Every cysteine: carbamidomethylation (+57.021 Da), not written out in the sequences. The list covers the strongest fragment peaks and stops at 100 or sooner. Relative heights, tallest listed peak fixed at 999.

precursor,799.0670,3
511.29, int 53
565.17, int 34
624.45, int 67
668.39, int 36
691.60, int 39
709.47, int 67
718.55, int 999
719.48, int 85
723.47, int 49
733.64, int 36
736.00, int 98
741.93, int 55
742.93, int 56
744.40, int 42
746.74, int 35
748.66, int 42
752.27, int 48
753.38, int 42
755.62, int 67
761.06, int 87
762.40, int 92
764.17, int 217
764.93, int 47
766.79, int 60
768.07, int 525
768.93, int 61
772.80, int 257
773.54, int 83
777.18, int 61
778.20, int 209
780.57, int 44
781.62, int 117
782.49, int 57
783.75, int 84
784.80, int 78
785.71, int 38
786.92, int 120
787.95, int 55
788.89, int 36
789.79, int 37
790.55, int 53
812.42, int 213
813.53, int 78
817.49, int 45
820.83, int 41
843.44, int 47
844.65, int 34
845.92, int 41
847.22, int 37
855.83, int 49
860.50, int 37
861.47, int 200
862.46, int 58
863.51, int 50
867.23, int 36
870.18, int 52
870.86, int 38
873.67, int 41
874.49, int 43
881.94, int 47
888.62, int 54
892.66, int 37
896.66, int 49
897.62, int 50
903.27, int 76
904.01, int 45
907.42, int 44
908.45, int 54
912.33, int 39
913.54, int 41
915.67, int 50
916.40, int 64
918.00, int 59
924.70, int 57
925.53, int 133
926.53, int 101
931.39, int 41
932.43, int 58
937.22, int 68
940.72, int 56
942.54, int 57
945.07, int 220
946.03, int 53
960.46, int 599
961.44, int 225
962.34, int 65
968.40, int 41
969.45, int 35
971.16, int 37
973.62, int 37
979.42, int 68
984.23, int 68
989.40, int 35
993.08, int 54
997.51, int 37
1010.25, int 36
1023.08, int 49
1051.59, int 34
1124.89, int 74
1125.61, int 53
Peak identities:
668.39	y6
812.42	y8 +GS
925.53	y9 +L
718.55	y14++
768.07	y15++ +V
762.40	b7
861.47	b8 +V
960.46	b9 +V
736.00	b14++
813.53	y8 13C
862.46	b8 13C
961.44	b9 13C
Candidates:
#1 GITFEDVVVPAENVLGSEGMGFK [very likely, 90%]
Elemental formula: C107H167N25O35S; Monoisotopic mass: 2394.1777 Da; Error: +0.6 ppm; Cleavages seen: 6 of 22; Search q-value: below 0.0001; Source protein: Medium-chain specific acyl-CoA dehydrogenase, mitochondrial (A0A8W8KTG8); Protein's organism: Magallana gigas

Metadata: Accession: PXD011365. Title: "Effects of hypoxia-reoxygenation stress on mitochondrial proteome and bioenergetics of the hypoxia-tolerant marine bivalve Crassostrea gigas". Sample origin: Magallana gigas. Sample details: material: gill mitochondria; extract: phosphoprotein-enriched mitochondrial proteins. Proteins were subjected to digestion with trypsin. Fragments were measured at unit resolution, so match them within 0.5 m/z.